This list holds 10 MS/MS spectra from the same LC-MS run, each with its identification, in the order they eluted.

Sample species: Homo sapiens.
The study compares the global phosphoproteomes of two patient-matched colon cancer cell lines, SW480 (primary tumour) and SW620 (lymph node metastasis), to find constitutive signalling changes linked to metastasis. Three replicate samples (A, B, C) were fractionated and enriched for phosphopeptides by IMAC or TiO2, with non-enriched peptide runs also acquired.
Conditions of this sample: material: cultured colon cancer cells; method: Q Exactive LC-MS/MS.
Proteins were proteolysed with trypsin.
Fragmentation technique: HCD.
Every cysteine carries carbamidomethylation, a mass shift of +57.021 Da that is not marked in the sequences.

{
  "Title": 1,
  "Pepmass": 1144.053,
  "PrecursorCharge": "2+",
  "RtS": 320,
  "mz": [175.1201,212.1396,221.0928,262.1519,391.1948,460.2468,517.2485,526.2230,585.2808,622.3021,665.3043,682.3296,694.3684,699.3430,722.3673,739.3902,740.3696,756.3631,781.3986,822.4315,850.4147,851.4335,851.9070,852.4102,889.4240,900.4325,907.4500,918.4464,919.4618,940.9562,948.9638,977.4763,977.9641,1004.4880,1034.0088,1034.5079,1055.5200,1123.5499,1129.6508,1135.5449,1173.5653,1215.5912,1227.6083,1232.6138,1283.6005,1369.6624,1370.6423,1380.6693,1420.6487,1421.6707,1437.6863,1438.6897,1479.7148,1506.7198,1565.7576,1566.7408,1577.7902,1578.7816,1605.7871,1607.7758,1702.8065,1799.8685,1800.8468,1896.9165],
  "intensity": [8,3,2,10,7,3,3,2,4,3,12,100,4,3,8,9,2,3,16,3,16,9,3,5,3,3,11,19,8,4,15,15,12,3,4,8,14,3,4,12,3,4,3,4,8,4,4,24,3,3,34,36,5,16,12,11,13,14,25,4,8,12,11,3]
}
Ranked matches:
#1 GYLGPPHQGPPMHHVPGHESR: 0.99
Bond coverage: 16 of 20
Interpreted peaks: 175.1201 y1 | 262.1519 y2 | 585.2808 y5 | 682.3296 y6 | 781.3986 y7 | 918.4464 y8 | 1055.5200 y9 | 1283.6005 y11 | 1380.6693 y12 | 1437.6863 y13 | 1565.7576 y14 | 1799.8685 y16 | 900.4325 y16++ | 977.4763 y18++ | 1034.0088 y19++ | 221.0928 b2 | 391.1948 b4 | 722.3673 b7 | 850.4147 b8 | 907.4500 b9 | 1004.4880 b10 | 1369.6624 b13 | 1506.7198 b14 | 1605.7871 b15 | 1702.8065 b16 | 851.9070 b16++ | 1896.9165 b18 | 948.9638 b18++ | 665.3043 y6-NH3 | 1420.6487 y13-NH3 | 889.4240 b9-H2O | 694.3684 a7 | 822.4315 a8 | 1577.7902 a15 | 1135.5449 p-NH3++ | 699.3430 int. PPMHHV | 852.4102 b16++ 13C | 1034.5079 y19++ 13C | 1438.6897 y13 13C | 1578.7816 a15 13C

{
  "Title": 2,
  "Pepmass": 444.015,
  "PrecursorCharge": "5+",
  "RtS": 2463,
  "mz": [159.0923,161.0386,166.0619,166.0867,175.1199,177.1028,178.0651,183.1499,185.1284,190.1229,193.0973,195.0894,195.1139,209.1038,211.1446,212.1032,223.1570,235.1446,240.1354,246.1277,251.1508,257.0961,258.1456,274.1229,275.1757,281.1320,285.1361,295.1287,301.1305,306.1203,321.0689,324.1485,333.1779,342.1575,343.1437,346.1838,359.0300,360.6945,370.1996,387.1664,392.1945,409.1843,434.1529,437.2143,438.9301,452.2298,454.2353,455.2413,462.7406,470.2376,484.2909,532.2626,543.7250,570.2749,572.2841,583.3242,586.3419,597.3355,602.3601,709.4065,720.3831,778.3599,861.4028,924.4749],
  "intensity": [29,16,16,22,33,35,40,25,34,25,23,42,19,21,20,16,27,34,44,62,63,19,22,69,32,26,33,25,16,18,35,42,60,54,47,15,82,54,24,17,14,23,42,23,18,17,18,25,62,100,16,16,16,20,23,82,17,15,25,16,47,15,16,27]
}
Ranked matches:
#1 LCCLEKGPNGYGFHLHGEK: 0.90
Bond coverage: 8 of 18
Interpreted peaks: 333.1779 y3 | 470.2376 y4 | 583.3242 y5 | 195.1139 y5+++ | 720.3831 y6 | 360.6945 y6++ | 924.4749 y8 | 462.7406 y8++ | 274.1229 b2 | 434.1529 b3 | 861.4028 b7 | 258.1456 y2-H2O | 452.2298 y4-H2O | 246.1277 a2 | 342.1575 int. GFH | 437.2143 int. LHGE | 455.2413 int. GFHL

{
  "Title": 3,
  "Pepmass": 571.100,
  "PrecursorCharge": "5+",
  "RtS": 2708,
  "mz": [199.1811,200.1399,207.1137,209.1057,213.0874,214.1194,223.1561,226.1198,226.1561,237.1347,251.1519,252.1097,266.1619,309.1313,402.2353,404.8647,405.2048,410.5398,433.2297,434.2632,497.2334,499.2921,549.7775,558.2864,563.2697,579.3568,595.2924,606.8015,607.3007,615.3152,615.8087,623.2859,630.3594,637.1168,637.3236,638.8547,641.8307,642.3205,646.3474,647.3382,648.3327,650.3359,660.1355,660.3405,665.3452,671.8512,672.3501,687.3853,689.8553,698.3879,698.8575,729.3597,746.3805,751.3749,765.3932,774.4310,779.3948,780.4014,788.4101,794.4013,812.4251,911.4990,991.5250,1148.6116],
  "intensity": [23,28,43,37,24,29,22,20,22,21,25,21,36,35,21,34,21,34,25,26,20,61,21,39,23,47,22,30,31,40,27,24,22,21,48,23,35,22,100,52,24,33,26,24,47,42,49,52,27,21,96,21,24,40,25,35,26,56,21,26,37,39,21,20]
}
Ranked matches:
#1 KFESPKFNHNLLPSETAHKPDLSSK: 0.90
Bond coverage: 9 of 24
Interpreted peaks: 434.2632 y4 | 646.3474 y6 | 774.4310 y7 | 911.4990 y8 | 650.3359 y12++ | 698.8575 y13++ | 558.2864 b9++ | 615.3152 b10++ | 410.5398 b10+++ | 671.8512 b11++ | 689.8553 y13-H2O++ | 746.3805 y14-H2O++ | 549.7775 b9-NH3++ | 606.8015 b10-NH3++ | 607.3007 b10-NH3++ 13C | 672.3501 b11++ 13C

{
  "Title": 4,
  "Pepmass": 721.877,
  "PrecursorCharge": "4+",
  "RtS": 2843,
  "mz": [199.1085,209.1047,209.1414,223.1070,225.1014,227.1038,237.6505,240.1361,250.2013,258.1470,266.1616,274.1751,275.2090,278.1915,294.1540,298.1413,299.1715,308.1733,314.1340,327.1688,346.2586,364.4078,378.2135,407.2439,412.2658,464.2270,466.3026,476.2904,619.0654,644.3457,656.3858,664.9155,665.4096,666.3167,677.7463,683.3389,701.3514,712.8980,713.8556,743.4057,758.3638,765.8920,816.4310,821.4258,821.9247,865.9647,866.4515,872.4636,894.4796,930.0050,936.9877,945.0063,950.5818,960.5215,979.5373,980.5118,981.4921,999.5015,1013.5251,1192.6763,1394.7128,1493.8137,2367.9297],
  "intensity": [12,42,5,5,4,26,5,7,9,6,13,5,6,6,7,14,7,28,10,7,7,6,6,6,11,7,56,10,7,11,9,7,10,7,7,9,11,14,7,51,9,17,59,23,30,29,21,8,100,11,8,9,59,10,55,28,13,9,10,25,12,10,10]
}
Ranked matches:
#1 QKEEVSPEAVGVTSQRPVFCPFHKK: 0.90
Bond coverage: 9 of 24
Interpreted peaks: 275.2090 y2 | 412.2658 y3 | 656.3858 y5 | 816.4310 y6 | 765.8920 y12++ | 865.9647 y14++ | 894.4796 y15++ | 979.5373 y17++ | 701.3514 b6 | 464.2270 b8++ | 240.1361 b2-NH3 | 683.3389 b6-H2O | 258.1470 int. GVT | 298.1413 int. PEA | 314.1340 int. SPE

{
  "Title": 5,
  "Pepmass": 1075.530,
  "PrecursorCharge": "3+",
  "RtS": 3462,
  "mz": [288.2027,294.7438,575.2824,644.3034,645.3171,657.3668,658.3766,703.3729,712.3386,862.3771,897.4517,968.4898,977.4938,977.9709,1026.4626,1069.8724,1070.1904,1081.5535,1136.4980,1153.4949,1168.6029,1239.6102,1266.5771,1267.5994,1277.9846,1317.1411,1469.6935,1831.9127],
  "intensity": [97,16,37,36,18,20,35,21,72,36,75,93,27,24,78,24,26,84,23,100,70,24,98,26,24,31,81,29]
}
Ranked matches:
#1 SRAEAESMYQIKYEELQSLAGKHGDDLR: 0.90
Bond coverage: 10 of 27
Interpreted peaks: 288.2027 y2 | 575.2824 y5 | 712.3386 y6 | 897.4517 y8 | 968.4898 y9 | 1168.6029 y11 | 644.3034 b6 | 862.3771 b8 | 1153.4949 b10 | 1266.5771 b11 | 1317.1411 b23-NH3++

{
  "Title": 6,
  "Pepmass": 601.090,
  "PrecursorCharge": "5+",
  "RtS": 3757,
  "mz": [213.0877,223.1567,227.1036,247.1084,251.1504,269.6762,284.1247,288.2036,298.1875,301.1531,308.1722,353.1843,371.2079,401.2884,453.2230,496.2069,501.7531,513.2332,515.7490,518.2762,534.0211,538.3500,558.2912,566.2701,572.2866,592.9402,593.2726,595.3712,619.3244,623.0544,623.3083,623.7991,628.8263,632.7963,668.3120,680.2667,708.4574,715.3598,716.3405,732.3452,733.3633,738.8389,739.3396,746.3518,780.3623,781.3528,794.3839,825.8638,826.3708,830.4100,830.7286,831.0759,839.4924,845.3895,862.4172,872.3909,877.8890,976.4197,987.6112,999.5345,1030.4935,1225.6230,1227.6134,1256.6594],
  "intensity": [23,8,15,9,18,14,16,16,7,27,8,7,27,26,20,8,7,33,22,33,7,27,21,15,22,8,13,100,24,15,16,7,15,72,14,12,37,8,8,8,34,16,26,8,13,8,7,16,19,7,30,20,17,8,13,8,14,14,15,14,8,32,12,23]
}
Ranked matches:
#1 KGDPDPFDDRHPGRADPECMLGHLLR: 0.90
Bond coverage: 11 of 25
Interpreted peaks: 288.2036 y2 | 401.2884 y3 | 538.3500 y4 | 269.6762 y4++ | 595.3712 y5 | 298.1875 y5++ | 708.4574 y6 | 839.4924 y7 | 999.5345 y8 | 1225.6230 y10 | 830.4100 y21+++ | 301.1531 b3 | 513.2332 b5 | 872.3909 b8 | 592.9402 b16+++ | 668.3120 b18+++ | 284.1247 b3-NH3 | 496.2069 b5-NH3 | 739.3396 b7-H2O | 308.1722 int. LGH | 593.2726 b16+++ 13C

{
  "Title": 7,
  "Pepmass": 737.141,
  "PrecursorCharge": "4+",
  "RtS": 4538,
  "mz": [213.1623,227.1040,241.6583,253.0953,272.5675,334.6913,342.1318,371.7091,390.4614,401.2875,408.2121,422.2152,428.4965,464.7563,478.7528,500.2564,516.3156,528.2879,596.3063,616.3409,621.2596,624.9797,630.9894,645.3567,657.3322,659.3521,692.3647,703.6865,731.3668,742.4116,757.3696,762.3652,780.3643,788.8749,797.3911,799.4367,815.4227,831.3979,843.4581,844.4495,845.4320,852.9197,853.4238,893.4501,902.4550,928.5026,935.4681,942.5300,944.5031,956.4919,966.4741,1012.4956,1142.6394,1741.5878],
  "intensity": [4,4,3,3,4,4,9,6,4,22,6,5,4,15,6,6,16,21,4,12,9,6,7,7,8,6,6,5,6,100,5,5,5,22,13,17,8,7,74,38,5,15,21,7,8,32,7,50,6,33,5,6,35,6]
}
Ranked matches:
#1 RKQDEWIKFDDDKVSIVTPEDILR: 0.99
Bond coverage: 16 of 23
Interpreted peaks: 401.2875 y3 | 516.3156 y4 | 645.3567 y5 | 742.4116 y6 | 371.7091 y6++ | 843.4581 y7 | 942.5300 y8 | 1142.6394 y10 | 528.2879 b4 | 657.3322 b5 | 422.2152 b6++ | 956.4919 b7 | 478.7528 b7++ | 616.3409 b9++ | 731.3668 b11++ | 788.8749 b12++ | 852.9197 b13++ | 902.4550 b14++ | 630.9894 b15+++ | 780.3643 b12-NH3++ | 893.4501 b14-H2O++ | 928.5026 a7 | 213.1623 int. IV | 227.1040 int. PE | 342.1318 int. PED | 853.4238 b13++ 13C

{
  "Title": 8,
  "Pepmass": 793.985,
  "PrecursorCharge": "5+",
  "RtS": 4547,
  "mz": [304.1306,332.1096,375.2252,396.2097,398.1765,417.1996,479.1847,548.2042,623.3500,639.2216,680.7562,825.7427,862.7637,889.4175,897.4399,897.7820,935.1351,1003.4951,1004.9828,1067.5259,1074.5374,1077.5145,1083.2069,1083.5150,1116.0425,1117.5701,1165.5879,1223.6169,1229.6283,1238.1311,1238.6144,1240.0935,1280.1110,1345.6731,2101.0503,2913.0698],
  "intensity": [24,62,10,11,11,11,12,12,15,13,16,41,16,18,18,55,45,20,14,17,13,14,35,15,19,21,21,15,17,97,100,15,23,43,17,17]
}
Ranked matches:
#1 SYFSSFTDDIISQPMLKGEKSDEDKDKEGEALEVK: 0.90
Bond coverage: 10 of 34
Interpreted peaks: 375.2252 y3 | 1117.5701 y10 | 623.3500 y11++ | 1003.4951 y18++ | 1067.5259 y19++ | 1238.1311 y22++ | 825.7427 y22+++ | 1345.6731 y24++ | 897.4399 y24+++ | 935.1351 y25+++ | 1083.2069 y29+++ | 398.1765 b3 | 1229.6283 y22-NH3++ | 332.1096 int. TDD | 897.7820 y24+++ 13C

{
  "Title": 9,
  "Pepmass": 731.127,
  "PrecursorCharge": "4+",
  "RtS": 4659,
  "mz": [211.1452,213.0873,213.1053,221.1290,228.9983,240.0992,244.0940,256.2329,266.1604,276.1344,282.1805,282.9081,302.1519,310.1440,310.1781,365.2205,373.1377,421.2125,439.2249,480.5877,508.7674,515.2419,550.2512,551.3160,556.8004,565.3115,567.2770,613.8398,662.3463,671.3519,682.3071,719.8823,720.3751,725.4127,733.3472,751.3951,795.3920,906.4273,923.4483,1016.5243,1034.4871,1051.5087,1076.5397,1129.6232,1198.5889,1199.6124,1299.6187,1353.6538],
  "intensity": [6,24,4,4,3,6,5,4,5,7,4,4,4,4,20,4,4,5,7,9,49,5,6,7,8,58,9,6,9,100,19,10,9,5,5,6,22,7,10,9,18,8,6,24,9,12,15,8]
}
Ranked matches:
#1 HKIHVQGTDLPDPIATFQQLDQEYK: 0.99
Bond coverage: 15 of 24
Interpreted peaks: 310.1781 y2 | 439.2249 y3 | 567.2770 y4 | 682.3071 y5 | 795.3920 y6 | 923.4483 y7 | 1051.5087 y8 | 1198.5889 y9 | 1299.6187 y10 | 266.1604 b2 | 1016.5243 b9 | 508.7674 b9++ | 1129.6232 b10 | 565.3115 b10++ | 613.8398 b11++ | 671.3519 b12++ | 719.8823 b13++ | 421.2125 y3-H2O | 550.2512 y4-NH3 | 906.4273 y7-NH3 | 1034.4871 y8-NH3 | 1353.6538 y11-NH3 | 725.4127 b6-H2O | 556.8004 b10-NH3++ | 662.3463 b12-H2O++ | 211.1452 int. LP | 213.0873 int. PD | 244.0940 int. DQ | 276.1344 int. FQ | 282.1805 int. PIA | 373.1377 int. DQE

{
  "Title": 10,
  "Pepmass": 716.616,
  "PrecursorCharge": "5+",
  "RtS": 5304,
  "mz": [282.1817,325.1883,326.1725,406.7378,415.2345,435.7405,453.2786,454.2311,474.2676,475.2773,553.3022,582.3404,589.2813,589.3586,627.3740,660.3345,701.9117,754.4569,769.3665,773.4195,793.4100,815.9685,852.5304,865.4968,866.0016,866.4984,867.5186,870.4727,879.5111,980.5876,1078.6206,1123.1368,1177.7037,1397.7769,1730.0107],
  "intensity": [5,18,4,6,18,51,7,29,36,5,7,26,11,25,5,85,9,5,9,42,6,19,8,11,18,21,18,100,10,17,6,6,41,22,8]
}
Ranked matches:
#1 KKKPIQEPEVPQIDVPNLKPIFGIPLADAVER: 0.90
Bond coverage: 11 of 31
Interpreted peaks: 474.2676 y4 | 660.3345 y6 | 773.4195 y7 | 870.4727 y8 | 435.7405 y8++ | 1397.7769 y13 | 852.5304 b7 | 1078.6206 b9 | 1177.7037 b10 | 589.3586 b10++ | 701.9117 b12++ | 815.9685 b14++ | 1730.0107 b15 | 865.4968 b15++ | 282.1817 int. PLA | 325.1883 int. VPQ | 326.1725 int. PEV | 415.2345 int. PIFG | 454.2311 int. EVPQ | 553.3022 int. PQIDV | 866.0016 b15++ 13C | 866.4984 b15++ 13C2